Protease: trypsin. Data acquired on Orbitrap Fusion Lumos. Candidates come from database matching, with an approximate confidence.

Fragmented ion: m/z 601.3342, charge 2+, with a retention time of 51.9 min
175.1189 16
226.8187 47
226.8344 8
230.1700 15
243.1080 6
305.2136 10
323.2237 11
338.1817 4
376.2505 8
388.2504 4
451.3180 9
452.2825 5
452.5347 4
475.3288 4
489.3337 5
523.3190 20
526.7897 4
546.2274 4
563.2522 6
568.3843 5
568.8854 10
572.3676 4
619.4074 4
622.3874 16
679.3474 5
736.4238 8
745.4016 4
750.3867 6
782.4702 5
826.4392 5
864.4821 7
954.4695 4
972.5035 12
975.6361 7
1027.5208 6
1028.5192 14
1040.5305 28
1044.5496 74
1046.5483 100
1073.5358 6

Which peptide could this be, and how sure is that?
* [TMTpro]-FAVNQYR (confident)

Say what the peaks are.
y1 (175.12), y2 (338.18), y5 (679.35), y6 (750.39), b1 (452.28), b2 (523.32), b3 (622.39), b4 (736.42), b5 (864.48), y4-NH3 (563.25), whole tag (305.21)

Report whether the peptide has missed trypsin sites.
The peptide contains none.

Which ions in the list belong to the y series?
y1, y2, y5 and y6.

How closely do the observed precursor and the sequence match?
m/z (calc) = 601.3361; error = -3.1 ppm.